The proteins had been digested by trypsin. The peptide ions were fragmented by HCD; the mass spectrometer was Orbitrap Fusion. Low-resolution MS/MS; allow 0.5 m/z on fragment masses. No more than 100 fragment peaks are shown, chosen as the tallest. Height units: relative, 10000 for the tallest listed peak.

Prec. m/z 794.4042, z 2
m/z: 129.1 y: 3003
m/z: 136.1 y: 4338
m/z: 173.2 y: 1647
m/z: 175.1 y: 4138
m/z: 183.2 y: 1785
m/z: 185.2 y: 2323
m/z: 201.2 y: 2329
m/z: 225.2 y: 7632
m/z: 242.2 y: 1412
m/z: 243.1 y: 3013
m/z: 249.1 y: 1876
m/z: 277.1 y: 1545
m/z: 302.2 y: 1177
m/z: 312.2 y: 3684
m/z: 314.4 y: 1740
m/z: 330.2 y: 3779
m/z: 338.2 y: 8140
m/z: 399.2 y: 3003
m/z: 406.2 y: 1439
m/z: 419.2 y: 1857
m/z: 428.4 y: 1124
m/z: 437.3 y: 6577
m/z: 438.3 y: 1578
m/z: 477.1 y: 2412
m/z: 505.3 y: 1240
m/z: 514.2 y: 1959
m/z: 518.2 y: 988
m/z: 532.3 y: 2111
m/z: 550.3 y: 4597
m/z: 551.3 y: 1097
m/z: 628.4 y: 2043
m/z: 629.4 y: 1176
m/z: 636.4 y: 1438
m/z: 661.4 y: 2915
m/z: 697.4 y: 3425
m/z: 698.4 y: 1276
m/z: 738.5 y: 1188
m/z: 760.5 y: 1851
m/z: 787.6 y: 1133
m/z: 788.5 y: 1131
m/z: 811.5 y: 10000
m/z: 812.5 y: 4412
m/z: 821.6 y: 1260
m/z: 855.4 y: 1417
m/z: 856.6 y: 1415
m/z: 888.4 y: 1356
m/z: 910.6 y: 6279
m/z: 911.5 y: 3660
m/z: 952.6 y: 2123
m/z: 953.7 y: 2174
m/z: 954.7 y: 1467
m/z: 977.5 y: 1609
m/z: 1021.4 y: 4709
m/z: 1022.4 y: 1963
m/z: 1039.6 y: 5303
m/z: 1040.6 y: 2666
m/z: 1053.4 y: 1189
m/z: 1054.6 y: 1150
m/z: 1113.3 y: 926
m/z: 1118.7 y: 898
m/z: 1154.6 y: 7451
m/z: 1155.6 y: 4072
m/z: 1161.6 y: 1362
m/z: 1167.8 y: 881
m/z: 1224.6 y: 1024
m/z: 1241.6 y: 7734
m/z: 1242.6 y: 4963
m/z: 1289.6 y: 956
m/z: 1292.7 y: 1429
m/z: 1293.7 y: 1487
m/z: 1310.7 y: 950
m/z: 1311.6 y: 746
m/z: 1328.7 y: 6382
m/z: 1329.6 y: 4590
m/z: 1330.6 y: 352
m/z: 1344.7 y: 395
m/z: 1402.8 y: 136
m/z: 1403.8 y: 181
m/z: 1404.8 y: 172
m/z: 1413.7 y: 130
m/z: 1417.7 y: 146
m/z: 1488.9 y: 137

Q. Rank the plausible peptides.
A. SLYWKVMLDNYR
Posterior probability: 98%

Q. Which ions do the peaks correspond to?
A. 136.1 Imm-Y | 173.2 a2 | 175.1 y1 | 183.2 b2-18 | 201.2 b2 | 338.2 y2 | 406.2 y6(2+) | 532.3 b4-18 | 550.3 b4 | 551.3 b4 isotope | 661.4 b5-17 | 760.5 b6-17 | 811.5 y6 | 812.5 y6 isotope | 910.6 y7 | 911.5 y7 isotope | 1224.6 y9 | 1413.7 b11

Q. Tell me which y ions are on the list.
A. y1, y2, y6, y7 and y9.